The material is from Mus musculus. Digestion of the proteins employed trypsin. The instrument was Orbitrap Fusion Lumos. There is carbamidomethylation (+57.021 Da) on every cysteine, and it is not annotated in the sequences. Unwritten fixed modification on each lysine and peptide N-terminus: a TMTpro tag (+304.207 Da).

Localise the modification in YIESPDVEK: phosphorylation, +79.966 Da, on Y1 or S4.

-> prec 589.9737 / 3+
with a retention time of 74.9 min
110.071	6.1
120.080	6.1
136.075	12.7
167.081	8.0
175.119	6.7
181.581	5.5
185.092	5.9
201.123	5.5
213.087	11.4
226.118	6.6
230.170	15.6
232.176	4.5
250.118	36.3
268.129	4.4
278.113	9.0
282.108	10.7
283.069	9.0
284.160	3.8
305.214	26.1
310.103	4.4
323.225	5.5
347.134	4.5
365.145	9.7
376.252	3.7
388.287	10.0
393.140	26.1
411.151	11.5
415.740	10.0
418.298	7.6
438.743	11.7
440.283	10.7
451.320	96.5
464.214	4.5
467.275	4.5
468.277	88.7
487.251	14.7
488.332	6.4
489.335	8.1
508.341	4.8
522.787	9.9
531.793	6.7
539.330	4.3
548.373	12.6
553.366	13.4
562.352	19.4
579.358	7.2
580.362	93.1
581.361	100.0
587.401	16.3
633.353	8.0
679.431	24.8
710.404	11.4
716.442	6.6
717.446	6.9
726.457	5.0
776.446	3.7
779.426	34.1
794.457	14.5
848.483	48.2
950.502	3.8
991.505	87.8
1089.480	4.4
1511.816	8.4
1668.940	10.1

The modification is located at S4, i.e. YIES[Phospho]PDVEK. Placement on S4 fits b1 at 468.277, b2 at 581.361 and b3 at 710.404; placement on Y1 does not.

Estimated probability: 0.99
Assignments: 451.32 y1 | 580.36 y2 | 679.43 y3 | 794.46 y4 | 468.28 b1 | 581.36 b2 | 710.40 b3 | 1089.48 b6 | 562.35 y2-H2O | 776.45 y4-H2O | 779.43 b4-H3PO4 | 991.51 b6-H3PO4 | 440.28 a1 | 553.37 a2 | 185.09 internal PD-CO | 213.09 internal PD | 136.08 Y immonium | 305.21 intact tag